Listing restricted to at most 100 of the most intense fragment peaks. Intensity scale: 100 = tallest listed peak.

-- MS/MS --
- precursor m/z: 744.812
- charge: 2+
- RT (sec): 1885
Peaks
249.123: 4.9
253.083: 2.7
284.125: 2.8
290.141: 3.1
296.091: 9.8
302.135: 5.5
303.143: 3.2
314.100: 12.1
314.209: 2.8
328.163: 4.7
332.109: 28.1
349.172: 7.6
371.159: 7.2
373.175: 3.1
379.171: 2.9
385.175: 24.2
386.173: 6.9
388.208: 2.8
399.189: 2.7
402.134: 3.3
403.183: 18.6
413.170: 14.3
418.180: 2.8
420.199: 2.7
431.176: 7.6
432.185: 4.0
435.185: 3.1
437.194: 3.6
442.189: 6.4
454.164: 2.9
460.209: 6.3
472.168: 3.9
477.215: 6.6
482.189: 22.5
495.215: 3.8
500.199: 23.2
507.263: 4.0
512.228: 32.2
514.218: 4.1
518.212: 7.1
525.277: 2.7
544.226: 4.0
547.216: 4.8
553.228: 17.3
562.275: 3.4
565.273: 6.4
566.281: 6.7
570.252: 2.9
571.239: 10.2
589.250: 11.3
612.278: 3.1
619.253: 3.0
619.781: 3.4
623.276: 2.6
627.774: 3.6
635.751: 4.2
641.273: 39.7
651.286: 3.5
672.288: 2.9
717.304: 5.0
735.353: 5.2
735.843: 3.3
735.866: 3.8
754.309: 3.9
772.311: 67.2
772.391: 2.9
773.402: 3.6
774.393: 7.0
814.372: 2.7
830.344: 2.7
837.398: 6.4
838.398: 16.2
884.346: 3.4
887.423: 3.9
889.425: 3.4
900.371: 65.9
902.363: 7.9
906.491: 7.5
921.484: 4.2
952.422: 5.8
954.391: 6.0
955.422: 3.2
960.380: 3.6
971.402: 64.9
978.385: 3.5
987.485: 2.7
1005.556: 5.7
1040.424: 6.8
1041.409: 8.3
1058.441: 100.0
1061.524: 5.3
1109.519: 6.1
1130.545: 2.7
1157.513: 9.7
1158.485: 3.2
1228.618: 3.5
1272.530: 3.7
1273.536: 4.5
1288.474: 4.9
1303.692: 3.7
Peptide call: ESDVSAQMEYC(pam)R
P(correct): 99%
PTMs: propionamide on C11
Elemental formula: C59H93N17O24S2
Monoisotopic mass: 1487.6021 Da
Intensity explained: 60%
Cleavages seen: 8 of 11
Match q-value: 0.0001
Protein match: Fibrinogen beta chain (FGB, P02675)
Residues: 213-224
Observed mass: 1487.609 Da
Order not shown by the fragments: E1-S2, Y10-R12
Annotated peaks:
1058.44  y8
772.31  y5
900.37  y6
971.40  y7
641.27  y4
512.23  y3
332.11  b3
500.20  b5-H2O
403.18  a4
413.17  b4-H2O
314.10  b3-H2O
589.25  b6
571.24  b6-H2O
1157.51  y9
1041.41  y8-NH3
431.18  b4
518.21  b5
1040.42  y8-H2O
954.39  y7-NH3
302.14  int(SDV)
717.30  b7
1273.54  y10 isotope
754.31  y5-H2O
1272.53  y10
627.77  y10-H2O++
570.25  y9-H2O++
284.13  int(SDV-H2O)
830.34  b8-H2O

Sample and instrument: The biological material was derived from Homo sapiens. Sample conditions: material: cerebral cortex; clinical group: Alzheimer disease; extract: sarkosyl-insoluble fraction. Proteins were subjected to digestion with trypsin. The mass spectrometer used for acquisition was timsTOF Pro.